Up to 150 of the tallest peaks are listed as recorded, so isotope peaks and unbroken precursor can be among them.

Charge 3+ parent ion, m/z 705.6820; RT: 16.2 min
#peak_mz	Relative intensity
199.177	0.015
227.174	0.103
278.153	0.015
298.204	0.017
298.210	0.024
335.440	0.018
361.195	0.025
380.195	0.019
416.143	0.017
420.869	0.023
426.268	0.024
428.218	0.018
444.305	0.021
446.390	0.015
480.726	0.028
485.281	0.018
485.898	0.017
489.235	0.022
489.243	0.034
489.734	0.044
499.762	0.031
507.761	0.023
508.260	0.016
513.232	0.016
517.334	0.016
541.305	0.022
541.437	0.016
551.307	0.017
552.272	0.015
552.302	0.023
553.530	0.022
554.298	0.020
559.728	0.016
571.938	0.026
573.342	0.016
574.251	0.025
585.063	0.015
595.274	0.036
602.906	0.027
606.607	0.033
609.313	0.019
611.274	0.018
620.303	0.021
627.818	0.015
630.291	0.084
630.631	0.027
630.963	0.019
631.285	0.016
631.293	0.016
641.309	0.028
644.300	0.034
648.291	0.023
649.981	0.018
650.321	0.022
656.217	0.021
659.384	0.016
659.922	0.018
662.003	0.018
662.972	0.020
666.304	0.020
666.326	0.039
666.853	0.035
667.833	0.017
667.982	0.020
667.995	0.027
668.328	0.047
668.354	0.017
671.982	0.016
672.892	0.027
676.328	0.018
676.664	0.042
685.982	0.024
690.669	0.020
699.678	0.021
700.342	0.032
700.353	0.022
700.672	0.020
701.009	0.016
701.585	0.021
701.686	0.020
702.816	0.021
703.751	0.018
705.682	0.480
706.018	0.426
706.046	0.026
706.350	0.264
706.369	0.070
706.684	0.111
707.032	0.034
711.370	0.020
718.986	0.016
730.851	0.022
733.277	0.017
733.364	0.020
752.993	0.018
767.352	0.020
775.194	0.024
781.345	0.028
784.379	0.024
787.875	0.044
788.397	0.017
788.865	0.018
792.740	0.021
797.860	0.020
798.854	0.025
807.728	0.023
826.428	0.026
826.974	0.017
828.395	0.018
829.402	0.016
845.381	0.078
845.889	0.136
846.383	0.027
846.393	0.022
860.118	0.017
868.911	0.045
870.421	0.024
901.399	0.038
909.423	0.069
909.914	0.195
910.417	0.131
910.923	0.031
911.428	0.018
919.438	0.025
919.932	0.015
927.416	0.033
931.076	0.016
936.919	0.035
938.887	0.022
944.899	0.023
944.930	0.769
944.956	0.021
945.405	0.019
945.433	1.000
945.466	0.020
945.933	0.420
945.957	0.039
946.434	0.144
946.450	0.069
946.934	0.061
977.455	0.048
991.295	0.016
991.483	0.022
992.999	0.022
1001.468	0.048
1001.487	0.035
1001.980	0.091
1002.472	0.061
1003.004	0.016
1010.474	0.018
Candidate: LIAQDNEPEKPVADSETKM
How sure: 99%
Modified residues: none
Share of listed intensity explained: 62%
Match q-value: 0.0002
From protein: Excitatory amino acid transporter 1 (Slc1a3, P56564)
Residues: 525-543
Taxon: Mus musculus
Peak assignments:
* 945.433 = y17++ M+1
* 944.930 = y17++
* 705.682 = precursor+++
* 706.018 = precursor+++ M+1
* 945.933 = y17++ M+2
* 706.350 = precursor+++ M+2
* 946.434 = y17++ M+3
* 845.889 = y15++ M+1
* 706.684 = precursor+++ M+3
* 227.174 = b2+
* 630.291 = y17+++
* 845.381 = y15++
* 909.423 = y16++
* 977.455 = y9+
* 1001.468 = y18++
* 868.911 = b16++
* 787.875 = y14++
* 666.326 = y12++
* 595.274 = y5+
* 606.607 = y16+++
* 480.726 = y9-NH3++
* 781.345 = y7+
* 361.195 = y3-H2O+
* 919.438 = b17++
* 298.210 = b3+
* 426.268 = b4+
* 784.379 = b7+
* 541.305 = b5+
* 730.851 = y13++
* 846.393 = y15++ M+2
* 489.235 = y9++
* 699.678 = precursor-H2O+++
* 767.352 = b7-NH3+
* 667.982 = y18+++
* 609.313 = b11-H2O++
* 1010.474 = b9+
* 199.177 = a2+
* 278.153 = y2+
* 919.932 = b17++ M+1

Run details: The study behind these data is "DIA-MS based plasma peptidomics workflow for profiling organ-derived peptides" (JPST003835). The sample was prepared from Mus musculus. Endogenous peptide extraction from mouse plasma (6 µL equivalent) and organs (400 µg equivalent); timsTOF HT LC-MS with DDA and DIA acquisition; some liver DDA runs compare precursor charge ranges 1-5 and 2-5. Sample conditions: material: cerebellum; extract: endogenous peptide extract. The samples were not digested with a protease. Mass spectrometer: timsTOF HT.